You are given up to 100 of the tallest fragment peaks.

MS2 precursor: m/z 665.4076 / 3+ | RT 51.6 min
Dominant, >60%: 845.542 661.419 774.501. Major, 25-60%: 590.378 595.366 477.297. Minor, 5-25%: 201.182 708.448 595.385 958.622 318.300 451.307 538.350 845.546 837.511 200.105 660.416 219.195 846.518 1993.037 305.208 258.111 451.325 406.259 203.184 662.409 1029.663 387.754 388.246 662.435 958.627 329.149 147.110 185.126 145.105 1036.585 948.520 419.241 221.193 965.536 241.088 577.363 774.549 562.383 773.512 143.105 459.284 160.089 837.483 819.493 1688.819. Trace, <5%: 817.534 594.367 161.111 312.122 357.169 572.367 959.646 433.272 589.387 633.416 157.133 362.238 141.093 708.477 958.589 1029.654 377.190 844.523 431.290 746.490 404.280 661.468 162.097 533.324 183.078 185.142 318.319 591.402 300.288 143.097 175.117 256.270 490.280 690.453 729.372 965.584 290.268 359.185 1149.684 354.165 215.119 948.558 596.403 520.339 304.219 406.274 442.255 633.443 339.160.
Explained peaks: 451.325 -> y1 +K(itraq8), 538.350 -> y2 +S, 595.366 -> y3 +G, 708.448 -> y4 +L, 837.511 -> y5 +E, 1036.585 -> y7 +AQ, 1149.684 -> y8 +I, 406.259 -> b1 +(itraq8)-T, 477.297 -> b2 +A, 590.378 -> b3 +L, 661.419 -> b4 +A, 774.501 -> b5 +L, 845.542 -> b6 +A, 958.622 -> b7 +I, 1029.663 -> b8 +A, 520.339 -> y2-H2O, 577.363 -> y3-H2O, 690.453 -> y4-H2O, 819.493 -> y5-H2O, 948.520 -> y6-NH3, 459.284 -> b2-H2O, 572.367 -> b3-H2O, 562.383 -> a3
Assignment: (itraq8)-TALALAIAQELGSK(itraq8), 99%
Elemental formula: C75[13C]14H156N22[15N]2O26 | Calculated mass: 1993.2033 Da | Bond coverage: 13 of 13 | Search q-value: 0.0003 | Protein's organism: Mus musculus | Order taken from the database: none

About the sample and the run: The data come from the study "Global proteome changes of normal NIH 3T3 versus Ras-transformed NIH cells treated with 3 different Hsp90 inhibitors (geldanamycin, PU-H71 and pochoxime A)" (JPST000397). Source organism: Mus musculus. Sample details: material: cultured fibroblast cells; time: 24 h treatment; medium: DMEM with 10% fetal bovine serum; mixed in run: normal NIH-3T3 and Ras-transformed NIH-3T3 cells treated with vehicle (DMSO), geldanamycin, PU-H71 or pochoxime A. Proteins were cut into peptides with trypsin. Acquisition instrument: TripleTOF 5600.